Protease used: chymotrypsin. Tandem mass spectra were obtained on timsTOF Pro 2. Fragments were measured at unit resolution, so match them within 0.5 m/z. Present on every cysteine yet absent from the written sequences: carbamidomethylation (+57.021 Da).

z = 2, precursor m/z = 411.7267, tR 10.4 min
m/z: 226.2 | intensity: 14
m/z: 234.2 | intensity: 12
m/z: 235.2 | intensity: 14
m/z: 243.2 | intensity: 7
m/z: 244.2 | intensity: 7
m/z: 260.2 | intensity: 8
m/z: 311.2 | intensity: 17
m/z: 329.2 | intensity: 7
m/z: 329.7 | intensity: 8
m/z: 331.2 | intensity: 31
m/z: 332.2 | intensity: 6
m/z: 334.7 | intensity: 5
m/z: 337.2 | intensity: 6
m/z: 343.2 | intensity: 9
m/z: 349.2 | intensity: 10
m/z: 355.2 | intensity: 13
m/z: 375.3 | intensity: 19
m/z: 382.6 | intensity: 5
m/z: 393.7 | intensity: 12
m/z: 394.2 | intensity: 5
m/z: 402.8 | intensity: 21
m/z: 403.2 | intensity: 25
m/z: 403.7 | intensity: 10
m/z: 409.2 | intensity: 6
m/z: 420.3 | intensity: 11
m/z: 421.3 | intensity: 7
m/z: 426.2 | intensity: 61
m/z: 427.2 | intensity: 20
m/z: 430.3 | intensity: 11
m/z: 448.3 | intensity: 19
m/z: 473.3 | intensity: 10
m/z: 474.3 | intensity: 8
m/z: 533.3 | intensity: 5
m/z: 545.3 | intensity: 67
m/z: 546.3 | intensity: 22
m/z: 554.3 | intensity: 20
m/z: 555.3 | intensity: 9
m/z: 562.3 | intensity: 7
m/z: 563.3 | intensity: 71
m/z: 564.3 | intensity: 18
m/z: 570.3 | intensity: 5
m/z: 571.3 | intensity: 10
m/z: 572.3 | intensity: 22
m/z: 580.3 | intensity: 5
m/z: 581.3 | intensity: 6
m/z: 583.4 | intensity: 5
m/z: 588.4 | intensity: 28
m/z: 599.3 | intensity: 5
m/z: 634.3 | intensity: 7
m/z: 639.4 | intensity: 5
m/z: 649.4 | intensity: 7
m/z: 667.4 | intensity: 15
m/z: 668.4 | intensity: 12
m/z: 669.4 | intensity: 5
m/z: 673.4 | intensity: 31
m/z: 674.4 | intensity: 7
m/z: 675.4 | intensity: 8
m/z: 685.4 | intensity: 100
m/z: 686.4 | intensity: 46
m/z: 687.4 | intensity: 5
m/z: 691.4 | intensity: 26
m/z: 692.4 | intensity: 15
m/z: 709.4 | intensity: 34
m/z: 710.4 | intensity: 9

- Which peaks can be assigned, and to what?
  260.2 [y2+], 375.3 [y3+], 588.4 [y5+], 685.4 [y6+], 343.2 [y6++], 235.2 [b2+], 349.2 [b3+], 448.3 [b4+], 563.3 [b5+], 691.4 [b6+], 243.2 [y2-NH3+], 570.3 [y5-H2O+], 571.3 [y5-NH3+], 667.4 [y6-H2O+], 331.2 [b3-H2O+], 430.3 [b4-H2O+], 545.3 [b5-H2O+], 673.4 [b6-H2O+], 420.3 [a4+], 402.8 [p-H2O++], 564.3 [b5+ isotope], 686.4 [y6+ isotope], 692.4 [b6+ isotope]

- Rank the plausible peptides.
  HPNVDKL - 0.99

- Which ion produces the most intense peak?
  The signal at m/z 685.4 corresponds to y6+, namely the last 6 residues (PNVDKL), charge 1+.

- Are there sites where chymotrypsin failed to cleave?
  It has none.

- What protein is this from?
  Ubiquitin-conjugating enzyme E2 N (UBE2N, P61088), residues 77 to 83; the same sequence is also encoded elsewhere (other genes: 1).